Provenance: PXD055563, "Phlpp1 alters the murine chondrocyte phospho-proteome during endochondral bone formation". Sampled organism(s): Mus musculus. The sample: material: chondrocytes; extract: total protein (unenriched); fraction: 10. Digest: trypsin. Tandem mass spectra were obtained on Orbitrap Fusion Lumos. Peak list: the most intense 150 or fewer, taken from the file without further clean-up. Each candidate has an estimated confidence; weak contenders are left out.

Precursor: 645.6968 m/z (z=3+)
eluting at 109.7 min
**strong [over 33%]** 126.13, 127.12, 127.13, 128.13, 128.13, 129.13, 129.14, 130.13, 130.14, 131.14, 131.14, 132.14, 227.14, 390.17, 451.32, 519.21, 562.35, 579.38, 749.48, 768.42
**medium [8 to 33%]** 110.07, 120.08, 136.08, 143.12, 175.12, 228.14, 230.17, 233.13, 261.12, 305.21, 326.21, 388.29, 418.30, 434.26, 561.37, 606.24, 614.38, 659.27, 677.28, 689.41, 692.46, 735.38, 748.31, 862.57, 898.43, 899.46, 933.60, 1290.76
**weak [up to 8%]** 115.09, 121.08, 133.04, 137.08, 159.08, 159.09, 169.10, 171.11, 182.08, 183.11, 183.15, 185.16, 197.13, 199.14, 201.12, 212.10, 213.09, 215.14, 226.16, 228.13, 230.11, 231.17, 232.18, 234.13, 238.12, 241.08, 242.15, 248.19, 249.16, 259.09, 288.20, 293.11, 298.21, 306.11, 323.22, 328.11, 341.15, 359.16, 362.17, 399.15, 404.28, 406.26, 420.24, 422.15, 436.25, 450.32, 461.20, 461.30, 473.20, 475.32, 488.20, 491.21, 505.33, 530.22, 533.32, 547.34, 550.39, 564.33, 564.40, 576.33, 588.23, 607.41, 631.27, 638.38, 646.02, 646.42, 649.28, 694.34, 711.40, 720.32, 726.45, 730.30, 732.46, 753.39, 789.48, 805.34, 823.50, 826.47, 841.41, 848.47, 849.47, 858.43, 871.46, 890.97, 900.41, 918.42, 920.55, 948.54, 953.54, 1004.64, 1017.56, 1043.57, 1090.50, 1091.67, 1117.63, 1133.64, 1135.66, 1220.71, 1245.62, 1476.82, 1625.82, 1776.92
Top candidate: [Acetyl]-ALVPYEESAAIGLQK[TMTpro], probability 99%
Formula: C82[13C]7H144N18[15N]2O27
Share of listed intensity explained: 62%
Cleavages seen: 11 of 14
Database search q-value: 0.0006
Protein match: Protein N-lysine methyltransferase METTL21A (Mettl21A, Q9CQL0)
Location: 2-16
Measured neutral mass: 1934.069 Da
Residues whose order the peaks leave open: A1-L2, P4-E6
Labelled peaks: 126.13 is reporter, 127.12 is reporter, 127.13 is reporter, 128.13 is reporter, 128.13 is reporter, 129.13 is reporter, 129.14 is reporter, 130.13 is reporter, 130.14 is reporter, 131.14 is reporter, 131.14 is reporter, 132.14 is reporter, 136.08 is Imm-Y, 137.08 is Imm-Y isotope, 199.14 is a2, 212.10 is SAA-H2O internal, 226.16 is y1²⁺, 227.14 is b2, 228.14 is b2 isotope, 230.11 is SAA internal, 242.15 is AIG internal, 298.21 is a3, 305.21 is whole tag, 326.21 is b3, 359.16 is ESAA internal, 390.17 is PYE internal, 422.15 is YEE internal, 451.32 is y1, 519.21 is PYEE internal, 561.37 is y2-H2O, 562.35 is y2-NH3, 579.38 is y2, 606.24 is PYEES internal, 677.28 is PYEESA internal, 692.46 is y3, 732.46 is y4-NH3, 749.48 is y4, 862.57 is y5, 933.60 is y6, 1004.64 is y7, 1091.67 is y8, 1220.71 is y9